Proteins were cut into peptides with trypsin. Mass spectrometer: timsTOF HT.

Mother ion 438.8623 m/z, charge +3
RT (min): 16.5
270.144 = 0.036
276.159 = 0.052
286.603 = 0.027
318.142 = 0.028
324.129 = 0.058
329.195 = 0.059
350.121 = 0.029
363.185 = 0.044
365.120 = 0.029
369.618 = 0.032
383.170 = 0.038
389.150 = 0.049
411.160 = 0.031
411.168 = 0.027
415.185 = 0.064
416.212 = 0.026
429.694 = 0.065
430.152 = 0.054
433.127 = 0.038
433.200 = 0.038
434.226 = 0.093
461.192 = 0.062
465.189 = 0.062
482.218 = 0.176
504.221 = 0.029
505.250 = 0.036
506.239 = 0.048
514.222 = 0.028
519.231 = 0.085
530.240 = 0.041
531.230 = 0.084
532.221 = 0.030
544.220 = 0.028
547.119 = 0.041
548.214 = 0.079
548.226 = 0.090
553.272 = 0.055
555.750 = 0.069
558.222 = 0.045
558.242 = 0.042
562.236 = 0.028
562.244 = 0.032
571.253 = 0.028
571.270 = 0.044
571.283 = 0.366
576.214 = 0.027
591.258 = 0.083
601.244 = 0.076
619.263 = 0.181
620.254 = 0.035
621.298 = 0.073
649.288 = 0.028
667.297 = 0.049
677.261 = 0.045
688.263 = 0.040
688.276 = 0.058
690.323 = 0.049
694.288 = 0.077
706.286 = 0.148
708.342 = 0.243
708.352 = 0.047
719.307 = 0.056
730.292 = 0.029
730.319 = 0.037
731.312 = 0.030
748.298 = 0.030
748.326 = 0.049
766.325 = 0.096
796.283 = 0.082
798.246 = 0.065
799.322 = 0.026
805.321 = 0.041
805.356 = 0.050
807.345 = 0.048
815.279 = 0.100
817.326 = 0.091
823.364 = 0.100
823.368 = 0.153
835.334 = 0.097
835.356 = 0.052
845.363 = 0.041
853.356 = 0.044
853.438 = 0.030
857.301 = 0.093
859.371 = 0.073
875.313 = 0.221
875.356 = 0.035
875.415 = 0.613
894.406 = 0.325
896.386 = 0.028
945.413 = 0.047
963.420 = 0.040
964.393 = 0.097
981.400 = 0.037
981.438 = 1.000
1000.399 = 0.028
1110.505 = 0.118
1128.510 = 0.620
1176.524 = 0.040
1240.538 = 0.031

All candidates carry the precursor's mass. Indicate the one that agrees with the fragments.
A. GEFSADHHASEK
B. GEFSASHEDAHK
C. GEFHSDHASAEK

A. Matched b and y ions per candidate: 8 for A, 4 for B and 5 for C.

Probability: 0.99
Peak identities: 363.185 -> y3+, 434.226 -> y4+, 571.283 -> y5+, 708.342 -> y6+, 823.368 -> y7+, 894.406 -> y8+, 981.438 -> y9+, 1128.510 -> y10+, 416.212 -> y4-H2O+, 553.272 -> y5-H2O+, 805.356 -> y7-H2O+, 963.420 -> y9-H2O+, 482.218 -> y9-H2O++, 1110.505 -> y10-H2O+, 555.750 -> y10-H2O++, 324.129 -> ADH internal, 411.160 -> SADH internal, 461.192 -> ADHH internal